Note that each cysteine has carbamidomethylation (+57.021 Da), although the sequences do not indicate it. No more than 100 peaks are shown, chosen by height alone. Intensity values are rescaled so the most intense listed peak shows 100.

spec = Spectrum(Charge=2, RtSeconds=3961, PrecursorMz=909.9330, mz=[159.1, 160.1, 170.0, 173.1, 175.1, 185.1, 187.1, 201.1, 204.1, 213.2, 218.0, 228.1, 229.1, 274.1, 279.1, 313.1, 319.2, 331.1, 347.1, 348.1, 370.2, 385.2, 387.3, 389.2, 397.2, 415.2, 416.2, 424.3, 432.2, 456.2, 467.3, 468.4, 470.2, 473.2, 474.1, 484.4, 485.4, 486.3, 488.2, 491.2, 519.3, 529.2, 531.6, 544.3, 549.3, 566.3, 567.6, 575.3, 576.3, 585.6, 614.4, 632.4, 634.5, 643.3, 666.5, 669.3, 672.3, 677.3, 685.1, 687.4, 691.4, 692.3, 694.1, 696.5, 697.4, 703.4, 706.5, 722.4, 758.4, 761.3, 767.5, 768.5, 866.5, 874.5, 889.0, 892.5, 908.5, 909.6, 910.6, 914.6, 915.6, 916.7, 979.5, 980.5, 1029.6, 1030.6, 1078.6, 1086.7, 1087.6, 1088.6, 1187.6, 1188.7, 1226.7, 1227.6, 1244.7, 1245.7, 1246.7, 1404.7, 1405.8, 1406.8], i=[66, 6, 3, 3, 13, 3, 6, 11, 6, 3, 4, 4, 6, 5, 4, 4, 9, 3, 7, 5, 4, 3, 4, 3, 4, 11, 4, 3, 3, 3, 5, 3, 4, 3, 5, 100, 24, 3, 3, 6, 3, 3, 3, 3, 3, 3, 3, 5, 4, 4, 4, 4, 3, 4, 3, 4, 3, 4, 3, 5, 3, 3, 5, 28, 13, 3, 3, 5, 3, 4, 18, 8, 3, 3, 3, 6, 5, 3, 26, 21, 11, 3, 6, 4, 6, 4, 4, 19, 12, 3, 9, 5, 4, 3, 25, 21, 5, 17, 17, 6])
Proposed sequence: DLWCGTGDFAPDPLVR
Confidence: high, 99%
Competing matches: nothing close
Mods: only the fixed ones
Theoretical neutral mass: 1817.8407 Da
Share of listed intensity explained: 63%
Protein match: Nucleoside-diphosphate kinase (Tb10.6k15.3460, Q38AP0)
Protein positions: 2271-2286
Species: Trypanosoma brucei
Neutral mass: 1817.851 Da
Residues the ladder does not order: D1-L2, P11-D12, P13-L14
What each peak is:
y(1)+ 175.1
y(2)+ 274.1
y(4)+ 484.4
y(6)+ 696.5
y(7)+ 767.5
y(8)+ 914.6
y(9)+ 1029.6
y(10)+ 1086.7
y(11)+ 1187.6
y(12)+ 1244.7
y(13)+ 1404.7
b(2)+ 229.1
b(3)+ 415.2
b(4)+ 575.3
b(5)+ 632.4
y(4)-NH3+ 467.3
y(12)-H2O+ 1226.7
b(3)-H2O+ 397.2
a(2)+ 201.1
immonium W 159.1
b(3)+ isotope 416.2
y(4)+ isotope 485.4
y(6)+ isotope 697.4
y(7)+ isotope 768.5
y(8)+ isotope 915.6
y(9)+ isotope 1030.6
y(10)+ isotope 1087.6
y(11)+ isotope 1188.7
y(12)+ isotope 1245.7
y(13)+ isotope 1405.8

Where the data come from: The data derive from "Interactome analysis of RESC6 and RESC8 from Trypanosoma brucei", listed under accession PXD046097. The sample material stems from Trypanosoma brucei. Sample details: strain: procyclic form 29-13; material: mitochondrial extract; extract: streptavidin pulldown of biotinylated proteins; genotype: RESC8-TurboID, RESC14 RNAi. For digestion, trypsin was used. MS instrument: Orbitrap Fusion Lumos | fragmentation: HCD. Low-resolution MS/MS; allow 0.5 m/z on fragment masses.